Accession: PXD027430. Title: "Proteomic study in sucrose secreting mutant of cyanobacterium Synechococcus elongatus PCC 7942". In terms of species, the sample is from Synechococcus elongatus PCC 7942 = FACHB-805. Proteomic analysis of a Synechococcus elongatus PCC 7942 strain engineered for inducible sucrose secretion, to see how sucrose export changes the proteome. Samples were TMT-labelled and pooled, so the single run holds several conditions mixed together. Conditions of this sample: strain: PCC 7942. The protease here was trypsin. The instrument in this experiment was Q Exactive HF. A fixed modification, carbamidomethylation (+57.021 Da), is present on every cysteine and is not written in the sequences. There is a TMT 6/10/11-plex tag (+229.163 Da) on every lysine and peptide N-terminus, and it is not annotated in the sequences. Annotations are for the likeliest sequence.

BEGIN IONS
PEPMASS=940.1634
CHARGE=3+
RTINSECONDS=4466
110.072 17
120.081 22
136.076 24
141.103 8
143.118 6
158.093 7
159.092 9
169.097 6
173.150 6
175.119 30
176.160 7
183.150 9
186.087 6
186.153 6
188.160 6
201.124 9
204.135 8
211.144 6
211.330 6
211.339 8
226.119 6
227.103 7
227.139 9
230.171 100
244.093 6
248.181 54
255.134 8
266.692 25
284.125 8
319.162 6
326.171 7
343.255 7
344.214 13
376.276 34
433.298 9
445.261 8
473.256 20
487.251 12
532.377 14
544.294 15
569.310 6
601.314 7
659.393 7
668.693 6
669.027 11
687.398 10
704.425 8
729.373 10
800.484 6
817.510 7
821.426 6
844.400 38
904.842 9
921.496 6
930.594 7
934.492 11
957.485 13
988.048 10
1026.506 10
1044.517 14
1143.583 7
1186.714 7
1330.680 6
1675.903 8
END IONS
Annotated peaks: 376.276: y1, 532.377: y2, 266.692: y2(2+), 704.425: y4, 817.510: y5, 930.594: y6, 1186.714: y8, 1675.903: y12, 988.048: y15(2+), 344.214: b1, 473.256: b2, 544.294: b3, 601.314: b4, 729.373: b5, 844.400: b6, 957.485: b7, 1044.517: b8, 1143.583: b9, 687.398: y4-17, 800.484: y5-17, 1026.506: b8-18, 445.261: a2, 934.492: prec-17(3+), 230.171: whole tag
Candidates, best first:
1. NEAGQDLSVTCEVQQLLGDRK	0.99
Mods: only the fixed ones | Chemical formula: C112[13C]8H202N32[15N]2O41S | Calculated mass: 2817.4697 Da | Mass error: -0.5 ppm | Cleavages seen: 15 of 20 | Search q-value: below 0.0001 | From protein: ATP synthase subunit beta (atpD, Q31KS4) | Species: Synechococcus elongatus | Neutral mass: 2817.468 Da | Residues whose order the peaks leave open: T10-V13, G18-D19